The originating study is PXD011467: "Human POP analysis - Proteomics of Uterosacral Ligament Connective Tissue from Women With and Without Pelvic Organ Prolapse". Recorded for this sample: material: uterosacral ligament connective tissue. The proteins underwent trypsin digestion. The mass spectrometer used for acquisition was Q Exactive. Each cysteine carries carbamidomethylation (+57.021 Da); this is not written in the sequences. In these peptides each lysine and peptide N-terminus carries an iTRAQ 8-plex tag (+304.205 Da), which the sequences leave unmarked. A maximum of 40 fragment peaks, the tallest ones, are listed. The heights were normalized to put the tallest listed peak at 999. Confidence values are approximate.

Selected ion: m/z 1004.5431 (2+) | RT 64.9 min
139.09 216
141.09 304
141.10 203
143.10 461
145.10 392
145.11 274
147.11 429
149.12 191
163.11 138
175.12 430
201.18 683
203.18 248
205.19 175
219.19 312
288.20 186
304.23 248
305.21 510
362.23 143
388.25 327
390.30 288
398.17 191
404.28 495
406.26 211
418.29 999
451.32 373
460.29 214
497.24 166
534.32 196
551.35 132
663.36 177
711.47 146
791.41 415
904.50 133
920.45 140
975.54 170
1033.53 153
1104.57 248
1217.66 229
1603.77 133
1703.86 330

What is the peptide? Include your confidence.
TQEQLALEMAELTAR
Probability correct: 90%
Alternatives: nothing close

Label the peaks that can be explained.
175.12: y1
305.21: whole tag
406.26: b1
460.29: y4
534.32: b2
663.36: b3
791.41: b4
904.50: b5
920.45: y8
975.54: b6
1033.53: y9
1104.57: y10
1217.66: b8

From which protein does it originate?
Moesin (MSN, P26038), residues 413 to 427.